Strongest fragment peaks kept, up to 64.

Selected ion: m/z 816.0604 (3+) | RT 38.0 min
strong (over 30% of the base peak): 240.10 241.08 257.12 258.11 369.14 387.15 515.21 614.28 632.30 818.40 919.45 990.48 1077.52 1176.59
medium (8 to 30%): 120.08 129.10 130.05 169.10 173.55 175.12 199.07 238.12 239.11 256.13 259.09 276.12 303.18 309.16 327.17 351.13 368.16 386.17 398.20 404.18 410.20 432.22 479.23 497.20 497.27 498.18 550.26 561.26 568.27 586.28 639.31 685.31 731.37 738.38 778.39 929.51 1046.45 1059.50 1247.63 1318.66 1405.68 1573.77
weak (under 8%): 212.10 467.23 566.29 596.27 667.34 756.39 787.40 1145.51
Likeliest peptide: (+42.01)-SEQQVASTPASAAVSATSVAEEQR
Estimated probability: 0.99
Also possible: none
Chemical formula: C99H164N30O42
Monoisotopic mass: 2445.1619 Da
Error: -1.0 ppm
Share of listed intensity explained: 82%
Cleavages seen: 21 of 23
Order not shown by the fragments: S7-T8, P9-A10
Marked peaks:
  175.12 y1
  303.18 y2
  432.22 y3
  561.26 y4
  632.30 y5
  731.37 y6
  818.40 y7
  919.45 y8
  990.48 y9
  1077.52 y10
  1176.59 y11
  1247.63 y12
  1318.66 y13
  1405.68 y14
  1573.77 y16
  787.40 y16 2+
  130.05 b1
  259.09 b2
  387.15 b3
  515.21 b4
  614.28 b5
  685.31 b6
  1059.50 y10-H2O
  778.39 y16-H2O 2+
  241.08 b2-H2O
  369.14 b3-H2O
  497.20 b4-H2O
  498.18 b4-NH3
  596.27 b5-H2O
  586.28 a5
  169.10 int. PA
  238.12 int. PAS-H2O
  240.10 int. EQ-H2O
  256.13 int. PAS
  257.12 int. QQ
  258.11 int. EQ
  327.17 int. PASA
  368.16 int. EQQ-H2O
  386.17 int. EQQ
  398.20 int. PASAA
  497.27 int. PASAAV

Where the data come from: Enzyme: trypsin. The instrument was Orbitrap Fusion.